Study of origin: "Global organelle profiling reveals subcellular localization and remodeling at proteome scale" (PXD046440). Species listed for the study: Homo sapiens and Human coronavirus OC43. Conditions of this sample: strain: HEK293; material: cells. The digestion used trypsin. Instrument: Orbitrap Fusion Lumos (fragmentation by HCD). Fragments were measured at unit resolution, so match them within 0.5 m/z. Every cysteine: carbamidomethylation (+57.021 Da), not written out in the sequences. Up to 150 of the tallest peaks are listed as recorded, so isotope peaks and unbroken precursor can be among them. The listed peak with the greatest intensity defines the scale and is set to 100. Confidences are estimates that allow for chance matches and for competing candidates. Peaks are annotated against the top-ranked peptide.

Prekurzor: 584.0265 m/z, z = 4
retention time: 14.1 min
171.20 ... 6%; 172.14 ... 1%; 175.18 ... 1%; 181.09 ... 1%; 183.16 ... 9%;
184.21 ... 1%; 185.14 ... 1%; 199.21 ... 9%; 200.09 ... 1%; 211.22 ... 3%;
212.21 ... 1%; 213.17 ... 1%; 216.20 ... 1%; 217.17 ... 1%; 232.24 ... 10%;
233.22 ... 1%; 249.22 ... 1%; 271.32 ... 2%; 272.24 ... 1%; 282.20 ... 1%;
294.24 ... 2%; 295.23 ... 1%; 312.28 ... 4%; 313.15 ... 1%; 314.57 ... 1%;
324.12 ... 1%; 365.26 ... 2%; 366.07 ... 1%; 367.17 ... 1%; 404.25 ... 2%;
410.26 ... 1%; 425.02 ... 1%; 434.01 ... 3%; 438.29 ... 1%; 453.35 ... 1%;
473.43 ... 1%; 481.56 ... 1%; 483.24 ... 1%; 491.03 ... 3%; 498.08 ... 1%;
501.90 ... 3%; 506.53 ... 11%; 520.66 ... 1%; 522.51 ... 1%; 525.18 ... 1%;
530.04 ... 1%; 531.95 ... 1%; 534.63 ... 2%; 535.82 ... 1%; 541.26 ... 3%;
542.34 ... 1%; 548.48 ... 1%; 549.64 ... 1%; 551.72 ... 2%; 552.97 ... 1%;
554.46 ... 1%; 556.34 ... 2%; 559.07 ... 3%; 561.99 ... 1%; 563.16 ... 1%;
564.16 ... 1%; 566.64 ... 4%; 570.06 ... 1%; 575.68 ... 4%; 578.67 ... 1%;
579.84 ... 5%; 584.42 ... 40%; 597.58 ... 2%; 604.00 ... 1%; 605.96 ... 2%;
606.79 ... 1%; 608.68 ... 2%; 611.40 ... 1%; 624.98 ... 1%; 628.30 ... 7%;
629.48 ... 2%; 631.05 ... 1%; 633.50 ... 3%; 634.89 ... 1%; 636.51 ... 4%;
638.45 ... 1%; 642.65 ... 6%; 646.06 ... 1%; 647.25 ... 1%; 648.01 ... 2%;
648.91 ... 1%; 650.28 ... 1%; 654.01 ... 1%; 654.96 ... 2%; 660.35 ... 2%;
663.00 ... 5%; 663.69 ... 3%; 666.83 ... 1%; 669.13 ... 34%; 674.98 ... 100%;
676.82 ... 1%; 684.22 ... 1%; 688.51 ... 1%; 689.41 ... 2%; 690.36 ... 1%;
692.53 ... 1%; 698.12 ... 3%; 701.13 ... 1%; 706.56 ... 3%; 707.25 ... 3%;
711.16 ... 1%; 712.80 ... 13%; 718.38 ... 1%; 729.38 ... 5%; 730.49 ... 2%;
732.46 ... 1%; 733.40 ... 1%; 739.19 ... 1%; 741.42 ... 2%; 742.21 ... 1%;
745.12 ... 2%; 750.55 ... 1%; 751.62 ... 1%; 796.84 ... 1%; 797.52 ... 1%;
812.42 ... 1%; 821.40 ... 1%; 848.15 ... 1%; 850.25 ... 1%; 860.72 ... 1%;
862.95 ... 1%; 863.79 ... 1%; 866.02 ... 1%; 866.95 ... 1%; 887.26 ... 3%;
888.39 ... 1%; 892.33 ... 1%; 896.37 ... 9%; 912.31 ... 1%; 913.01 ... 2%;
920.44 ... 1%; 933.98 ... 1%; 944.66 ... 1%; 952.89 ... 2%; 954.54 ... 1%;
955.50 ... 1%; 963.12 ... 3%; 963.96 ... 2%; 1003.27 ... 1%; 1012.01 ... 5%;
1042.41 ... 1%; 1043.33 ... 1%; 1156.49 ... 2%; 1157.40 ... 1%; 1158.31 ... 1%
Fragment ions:
m/z 232.24: y2
m/z 541.26: y5
m/z 628.30: y6
m/z 729.38: y7
m/z 605.96: y11²⁺
m/z 741.42: y13²⁺
m/z 963.12: y17²⁺
m/z 674.98: y18³⁺
m/z 712.80: y19³⁺
m/z 199.21: b2
m/z 312.28: b3
m/z 294.24: b3-H2O
m/z 171.20: a2
m/z 542.34: y5 M+1
m/z 629.48: y6 M+1
m/z 730.49: y7 M+1
Sequences that fit:
1. TPLPTVNERDTENHTSHGDGR (confidence 99%)
Mods: none
Monoisotopic mass: 2332.0792 Da
Mass error: -1.0 ppm
Intensity explained: 38%
Source protein: MAP/microtubule affinity-regulating kinase 3 (MARK3, P27448)
Protein's organism: Homo sapiens
Neutral mass: 2332.077 Da
Order not shown by the fragments: T1-P2, T5-E8, R9-D10, T11-H14, H17-D19, G20-R21